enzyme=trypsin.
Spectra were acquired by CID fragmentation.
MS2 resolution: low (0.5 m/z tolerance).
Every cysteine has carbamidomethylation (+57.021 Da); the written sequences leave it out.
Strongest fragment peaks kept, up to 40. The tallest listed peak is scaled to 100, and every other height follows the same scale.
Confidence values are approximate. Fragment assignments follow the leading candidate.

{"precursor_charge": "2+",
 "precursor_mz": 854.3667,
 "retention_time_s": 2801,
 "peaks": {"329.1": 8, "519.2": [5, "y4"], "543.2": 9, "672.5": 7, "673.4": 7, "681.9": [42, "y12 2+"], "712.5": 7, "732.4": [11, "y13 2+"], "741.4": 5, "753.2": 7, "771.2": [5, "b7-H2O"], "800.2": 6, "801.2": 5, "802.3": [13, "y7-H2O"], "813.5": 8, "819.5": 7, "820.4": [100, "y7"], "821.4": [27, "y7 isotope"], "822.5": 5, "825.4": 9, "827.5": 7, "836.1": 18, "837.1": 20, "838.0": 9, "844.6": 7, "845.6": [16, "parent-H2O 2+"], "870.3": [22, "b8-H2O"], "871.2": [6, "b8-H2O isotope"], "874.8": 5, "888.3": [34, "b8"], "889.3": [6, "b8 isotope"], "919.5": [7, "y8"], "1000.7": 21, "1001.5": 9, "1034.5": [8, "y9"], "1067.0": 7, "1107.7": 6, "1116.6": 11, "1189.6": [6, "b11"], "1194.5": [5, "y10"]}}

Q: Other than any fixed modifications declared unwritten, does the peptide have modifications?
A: No modifications to list.

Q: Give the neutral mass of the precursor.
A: Taking the proton mass 1.00728 off the m/z and then multiplying by 2 gives 1706.719 Da.

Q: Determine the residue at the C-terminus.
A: That is arginine (R).

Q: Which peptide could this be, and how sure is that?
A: EDTPACDVPGFENTR (0.99)

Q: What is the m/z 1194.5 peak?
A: mz=1194.5; ion=y10; description=the last 10 residues (CDVPGFENTR), charge 1+

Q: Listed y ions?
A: y4, y7, y8, y9, y10, y12 and y13.

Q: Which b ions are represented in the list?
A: b8 and b11.